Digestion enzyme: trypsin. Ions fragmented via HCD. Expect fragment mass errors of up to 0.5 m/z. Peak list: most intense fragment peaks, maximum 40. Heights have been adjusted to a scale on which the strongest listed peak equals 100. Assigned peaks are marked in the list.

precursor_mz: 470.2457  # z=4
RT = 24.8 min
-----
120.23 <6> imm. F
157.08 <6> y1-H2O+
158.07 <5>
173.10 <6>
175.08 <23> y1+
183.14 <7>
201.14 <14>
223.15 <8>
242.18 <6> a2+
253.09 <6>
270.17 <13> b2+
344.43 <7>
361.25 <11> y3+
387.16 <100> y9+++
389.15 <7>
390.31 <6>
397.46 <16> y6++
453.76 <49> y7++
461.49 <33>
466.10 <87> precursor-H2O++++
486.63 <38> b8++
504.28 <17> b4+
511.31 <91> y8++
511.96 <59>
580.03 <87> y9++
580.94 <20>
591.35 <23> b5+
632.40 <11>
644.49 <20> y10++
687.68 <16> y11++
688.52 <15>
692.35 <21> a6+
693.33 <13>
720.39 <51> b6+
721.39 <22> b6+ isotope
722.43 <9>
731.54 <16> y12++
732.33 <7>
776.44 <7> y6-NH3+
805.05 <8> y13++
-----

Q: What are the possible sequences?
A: RIFSSEHDIFRESVR (firm)

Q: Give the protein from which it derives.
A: Long-chain specific acyl-CoA dehydrogenase, mitochondrial (Acadl, P51174), residues 51 to 65.

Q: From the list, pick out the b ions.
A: b2, b4, b5, b6 and b8.

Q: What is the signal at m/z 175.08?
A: The annotation at m/z 175.08 is y1+, which stands for the last residue (R), charge 1+.